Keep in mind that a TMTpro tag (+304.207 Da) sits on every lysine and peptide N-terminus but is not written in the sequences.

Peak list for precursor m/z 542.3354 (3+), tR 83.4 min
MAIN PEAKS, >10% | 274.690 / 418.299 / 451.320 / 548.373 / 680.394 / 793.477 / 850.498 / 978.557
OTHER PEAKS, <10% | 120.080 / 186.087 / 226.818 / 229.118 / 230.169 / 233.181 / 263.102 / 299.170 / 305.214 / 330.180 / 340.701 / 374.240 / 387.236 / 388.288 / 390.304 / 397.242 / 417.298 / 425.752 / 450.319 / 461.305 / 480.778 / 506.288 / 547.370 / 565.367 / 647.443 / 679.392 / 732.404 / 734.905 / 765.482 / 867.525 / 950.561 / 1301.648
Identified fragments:
y1 451.32
y2 548.37
y2++ 274.69
y3 647.44
b1 418.30
b2 565.37
b3 680.39
b4 793.48
b5 850.50
b6 978.56
a1 390.30
a4 765.48
a6 950.56
internal GQ 186.09
internal DL 229.12
internal FD 263.10
internal LGQ 299.17
imm(F) 120.08
whole tag 305.21
Assignment: LFDLGQVPK (confidence 99%)
Molecular formula: C64[13C]14H127N13[15N]4O19; Error: -0.1 ppm; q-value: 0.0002; Measured neutral mass: 1623.984 Da

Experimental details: The digest was prepared with trypsin. Acquisition instrument: Orbitrap Fusion Lumos.